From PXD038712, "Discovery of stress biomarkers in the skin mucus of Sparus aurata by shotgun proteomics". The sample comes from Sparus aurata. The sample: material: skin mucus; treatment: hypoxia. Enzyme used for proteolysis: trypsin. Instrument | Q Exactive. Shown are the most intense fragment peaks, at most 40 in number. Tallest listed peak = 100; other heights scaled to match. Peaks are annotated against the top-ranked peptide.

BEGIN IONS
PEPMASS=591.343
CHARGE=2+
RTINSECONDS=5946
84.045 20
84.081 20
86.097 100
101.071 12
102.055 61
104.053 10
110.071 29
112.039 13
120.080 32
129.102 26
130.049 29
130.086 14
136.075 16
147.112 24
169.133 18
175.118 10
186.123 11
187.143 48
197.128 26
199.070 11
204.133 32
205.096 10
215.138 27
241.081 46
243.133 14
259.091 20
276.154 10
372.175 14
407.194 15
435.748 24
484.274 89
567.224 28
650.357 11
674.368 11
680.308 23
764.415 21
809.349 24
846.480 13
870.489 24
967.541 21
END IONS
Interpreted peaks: 147.11 y1; 204.13 y2; 674.37 y6; 870.49 y8; 435.75 y8++; 967.54 y9; 484.27 y9++; 215.14 b2; 129.10 y1-H2O; 130.09 y1-NH3; 186.12 y2-H2O; 197.13 b2-H2O; 187.14 a2; 243.13 int LE; 84.05 imm(E-H2O); 84.08 imm(K-NH3); 86.10 imm(L/I); 102.06 imm(E)
Candidate sequences: {"TLPPVLELDGK": "99%"}
Calculated monoisotopic mass: 1180.6703 Da
Explained intensity: 59%
Bonds covered: 5 of 10
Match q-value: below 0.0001
Source protein: Adenylyl cyclase-associated protein (CAP1, A0A671U7N5)
Protein positions: 319-329
Residues whose order the peaks leave open: T1-L2, P4-V5, L6-D9